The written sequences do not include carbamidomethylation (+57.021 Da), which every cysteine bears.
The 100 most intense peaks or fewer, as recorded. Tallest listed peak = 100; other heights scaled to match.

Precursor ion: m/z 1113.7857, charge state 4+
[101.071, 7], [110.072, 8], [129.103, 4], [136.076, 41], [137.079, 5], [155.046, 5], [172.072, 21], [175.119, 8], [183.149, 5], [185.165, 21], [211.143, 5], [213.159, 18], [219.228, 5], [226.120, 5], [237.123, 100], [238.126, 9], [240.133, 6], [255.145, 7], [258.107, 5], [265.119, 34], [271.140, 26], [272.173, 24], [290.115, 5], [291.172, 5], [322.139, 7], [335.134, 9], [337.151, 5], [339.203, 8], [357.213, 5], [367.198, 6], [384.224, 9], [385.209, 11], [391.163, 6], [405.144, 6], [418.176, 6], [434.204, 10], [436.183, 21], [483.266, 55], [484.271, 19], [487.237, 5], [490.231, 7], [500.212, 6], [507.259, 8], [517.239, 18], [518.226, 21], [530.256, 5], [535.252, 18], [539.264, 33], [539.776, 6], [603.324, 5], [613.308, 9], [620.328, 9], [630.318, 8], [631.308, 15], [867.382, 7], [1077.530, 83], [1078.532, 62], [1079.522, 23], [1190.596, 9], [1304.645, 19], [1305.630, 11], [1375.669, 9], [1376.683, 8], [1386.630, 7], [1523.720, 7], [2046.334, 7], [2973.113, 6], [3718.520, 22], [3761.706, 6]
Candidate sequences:
1. TYGNVLVLDGVIQCTERDEFSYQEM[+15.9949]IANLPLCSHPNPR, probability 0.90
Mods: oxidation on M25
Chemical formula: C192H299N53O63S3
Organism: Homo sapiens
Order taken from the database: T1-Y2, L6-I26, P30-L31, C32-S33, P35-N36
Peak labels: 101.071 is Imm-Q, 110.072 is Imm-H, 136.076 is Imm-Y, 137.079 is Imm-Y iso1, 172.072 is int(GN), 175.119 is y1, 183.149 is int(LP-CO), 185.165 is int(VL-CO), 211.143 is int(LP), 213.159 is int(VL), 237.123 is a2, 238.126 is a2 iso1, 255.145 is y2-NH3, 258.107 is int(QE), 265.119 is b2, 271.140 is int(GNV), 272.173 is y2, 322.139 is b3, 335.134 is int(YGN), 384.224 is int(GNVL), 385.209 is int(VLDG), 405.144 is int(QEM[+15.9949]), 418.176 is b4-H2O, 434.204 is y7²⁺, 436.183 is b4, 483.266 is y4, 484.271 is y4 iso1, 507.259 is a5, 517.239 is b5-H2O, 518.226 is b5-NH3, 530.256 is y9-H2O²⁺, 535.252 is b5, 539.264 is y9²⁺, 620.328 is y5, 630.318 is b6-H2O, 631.308 is b6-NH3, 867.382 is y7, 1077.530 is y9, 1078.532 is y9 iso1, 1190.596 is y10, 1304.645 is y11, 1375.669 is y12, 1376.683 is y12 iso1

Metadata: The sample was prepared from Homo sapiens. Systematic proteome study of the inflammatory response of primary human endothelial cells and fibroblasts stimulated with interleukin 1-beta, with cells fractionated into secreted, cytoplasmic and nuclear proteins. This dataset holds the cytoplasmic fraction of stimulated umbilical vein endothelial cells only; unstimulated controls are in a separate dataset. The proteins had been digested by trypsin. These are HCD spectra.